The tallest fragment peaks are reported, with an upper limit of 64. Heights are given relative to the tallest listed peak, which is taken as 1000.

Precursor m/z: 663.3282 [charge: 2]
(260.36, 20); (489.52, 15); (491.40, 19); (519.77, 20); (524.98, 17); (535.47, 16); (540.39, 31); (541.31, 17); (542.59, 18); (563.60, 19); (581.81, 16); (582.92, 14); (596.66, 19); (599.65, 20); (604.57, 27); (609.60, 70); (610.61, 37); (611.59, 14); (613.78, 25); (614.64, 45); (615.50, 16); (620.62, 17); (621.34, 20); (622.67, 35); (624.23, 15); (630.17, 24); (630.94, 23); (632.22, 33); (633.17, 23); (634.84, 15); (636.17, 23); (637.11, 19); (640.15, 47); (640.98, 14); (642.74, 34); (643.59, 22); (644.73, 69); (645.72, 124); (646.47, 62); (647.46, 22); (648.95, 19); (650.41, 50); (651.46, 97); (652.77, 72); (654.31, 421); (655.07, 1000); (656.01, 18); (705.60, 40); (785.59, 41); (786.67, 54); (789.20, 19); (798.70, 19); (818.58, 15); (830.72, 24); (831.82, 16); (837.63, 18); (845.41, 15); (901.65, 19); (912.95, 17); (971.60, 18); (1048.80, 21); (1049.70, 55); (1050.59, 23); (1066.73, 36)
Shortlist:
* QNAGHISENDLK [0.85]
Mods: none | Formula: C54H88N18O21 | Calculated monoisotopic mass: 1324.6371 Da | Precursor mass error: +3.5 ppm | Share of listed intensity explained: 14% | Bond coverage: 2 of 11 | Stretches of unproven order: Q1-I6, S7-D10, L11-K12
Annotation:
* 654.31 = prec-H2O(2+)
* 260.36 = y2
* 621.34 = b6

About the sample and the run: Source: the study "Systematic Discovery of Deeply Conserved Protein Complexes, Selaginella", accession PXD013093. The sample comes from Selaginella moellendorffii. Recorded for this sample: run type: fraction series; material: green tissue; extract: native protein extract, size exclusion chromatography; fraction: SEC fraction 20. Peptides were produced with trypsin as the protease. The mass spectrometer was Orbitrap Fusion Lumos. Expect fragment mass errors of up to 0.5 m/z.